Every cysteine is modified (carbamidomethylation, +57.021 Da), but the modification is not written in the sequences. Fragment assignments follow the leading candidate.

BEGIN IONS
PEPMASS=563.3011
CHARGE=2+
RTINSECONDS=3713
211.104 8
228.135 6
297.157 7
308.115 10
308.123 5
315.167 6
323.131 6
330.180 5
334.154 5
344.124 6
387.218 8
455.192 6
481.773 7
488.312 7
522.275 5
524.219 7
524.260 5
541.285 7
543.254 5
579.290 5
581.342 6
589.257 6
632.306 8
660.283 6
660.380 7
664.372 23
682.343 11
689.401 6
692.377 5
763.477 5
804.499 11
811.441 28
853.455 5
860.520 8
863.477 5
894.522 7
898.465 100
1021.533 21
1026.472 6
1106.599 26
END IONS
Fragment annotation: 664.372 is y6; 811.441 is y7 +F; 898.465 is y8 +S; 228.135 is b2 +NI; 315.167 is b3 +S; 297.157 is b3-H2O; 308.123 is internal GYS; 455.192 is internal SFGY
First choice: NISFGYSLPK
Assignment confidence: 90%
Lower-ranked matches: none close
Formula: C53H80N12O15 | Mass error: +0.9 ppm | From protein: SusC-like TonB-dependent receptor (Fjoh_3802, A5FDB2) | Order not fixed by the main ion series: N1-I2, G5-K10

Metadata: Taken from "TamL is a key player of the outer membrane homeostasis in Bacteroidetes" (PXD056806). Biological source: Flavobacterium johnsoniae. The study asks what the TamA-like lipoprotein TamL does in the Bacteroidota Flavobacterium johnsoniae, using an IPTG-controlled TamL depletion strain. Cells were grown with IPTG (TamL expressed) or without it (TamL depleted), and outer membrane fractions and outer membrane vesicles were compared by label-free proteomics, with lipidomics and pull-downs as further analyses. The sample: medium: CYE medium. Enzymatic digestion was performed using trypsin. The mass spectrometer used for acquisition was timsTOF Pro.